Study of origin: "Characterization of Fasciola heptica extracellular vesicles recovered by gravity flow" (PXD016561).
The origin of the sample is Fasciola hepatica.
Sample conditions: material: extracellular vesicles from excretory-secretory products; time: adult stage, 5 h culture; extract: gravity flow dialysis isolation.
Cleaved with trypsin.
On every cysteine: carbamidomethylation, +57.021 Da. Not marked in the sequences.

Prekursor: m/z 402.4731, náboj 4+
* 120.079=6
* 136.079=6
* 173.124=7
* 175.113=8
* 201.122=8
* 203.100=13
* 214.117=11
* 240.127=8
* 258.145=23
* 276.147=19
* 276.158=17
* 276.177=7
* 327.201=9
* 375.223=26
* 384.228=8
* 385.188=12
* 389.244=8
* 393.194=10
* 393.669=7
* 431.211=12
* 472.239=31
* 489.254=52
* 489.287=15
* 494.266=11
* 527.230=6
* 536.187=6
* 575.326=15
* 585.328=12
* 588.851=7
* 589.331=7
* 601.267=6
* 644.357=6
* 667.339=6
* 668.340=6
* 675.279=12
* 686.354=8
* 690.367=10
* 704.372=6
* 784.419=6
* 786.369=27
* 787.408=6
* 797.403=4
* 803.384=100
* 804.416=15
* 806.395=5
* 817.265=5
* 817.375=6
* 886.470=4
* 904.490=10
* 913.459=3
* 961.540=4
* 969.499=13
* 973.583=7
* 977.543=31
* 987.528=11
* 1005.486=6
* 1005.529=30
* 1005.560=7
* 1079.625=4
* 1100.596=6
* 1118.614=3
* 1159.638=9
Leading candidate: VTTEPTKFTLNVEK
Conf.: 99%
Modifications: none
Intensity explained: 30%
Bonds covered: 8 of 13
Species: Fasciola hepatica
Interpreted peaks: immonium F at 120.079 | b2 at 201.122 | y2-H2O at 258.145 | y2 at 276.158 | y3 at 375.223 | b4 at 431.211 | y4-NH3 at 472.239 | b9-H2O^2+ at 494.266 | y5-NH3 at 585.328 | y11-H2O^2+ at 644.357 | b8-H2O at 886.470 | b8 at 904.490 | y8-NH3 at 961.540 | b9-H2O at 987.528 | b9 at 1005.529 | y9 at 1079.625 | b10-H2O at 1100.596 | b10 at 1118.614 | y10-NH3 at 1159.638